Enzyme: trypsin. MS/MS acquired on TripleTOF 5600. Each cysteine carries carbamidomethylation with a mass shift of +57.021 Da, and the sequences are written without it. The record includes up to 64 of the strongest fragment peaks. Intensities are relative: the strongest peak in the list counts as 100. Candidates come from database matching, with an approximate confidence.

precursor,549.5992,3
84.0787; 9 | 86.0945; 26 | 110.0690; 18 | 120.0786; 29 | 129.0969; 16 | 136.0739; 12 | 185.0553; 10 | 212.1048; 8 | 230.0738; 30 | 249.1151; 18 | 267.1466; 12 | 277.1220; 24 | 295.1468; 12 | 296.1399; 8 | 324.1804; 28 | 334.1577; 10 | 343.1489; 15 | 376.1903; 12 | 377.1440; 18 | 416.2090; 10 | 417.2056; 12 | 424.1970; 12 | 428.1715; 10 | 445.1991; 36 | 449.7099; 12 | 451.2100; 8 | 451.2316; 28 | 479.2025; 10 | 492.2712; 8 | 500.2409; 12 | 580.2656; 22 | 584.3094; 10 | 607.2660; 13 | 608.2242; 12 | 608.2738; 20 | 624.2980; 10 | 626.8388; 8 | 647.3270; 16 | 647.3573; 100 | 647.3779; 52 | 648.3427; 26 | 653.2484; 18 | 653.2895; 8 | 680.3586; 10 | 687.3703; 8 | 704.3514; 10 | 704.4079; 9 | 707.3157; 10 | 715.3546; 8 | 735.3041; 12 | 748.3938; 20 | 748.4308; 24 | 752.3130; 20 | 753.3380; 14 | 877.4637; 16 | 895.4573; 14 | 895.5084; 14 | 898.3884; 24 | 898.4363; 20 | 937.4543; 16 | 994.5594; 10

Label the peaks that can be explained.
120.0786	Imm-F
230.0738	b2
324.1804	y5²⁺
377.1440	b3
451.2316	y3
647.3573	y5
653.2484	b5
735.3041	b6-NH3
748.3938	y6
752.3130	b6
877.4637	y7-H2O
895.4573	y7

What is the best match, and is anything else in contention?
DNFFEVFTPVFER
Estimated confidence: 99%

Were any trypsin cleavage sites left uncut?
There are none.

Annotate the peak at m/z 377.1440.
m/z 377.1440 is identified as b3, representing the first 3 residues (DNF), charge 1+.

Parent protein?
DnaJ homolog subfamily C member 2 (DNAJC2, Q99543), residues 176 to 188.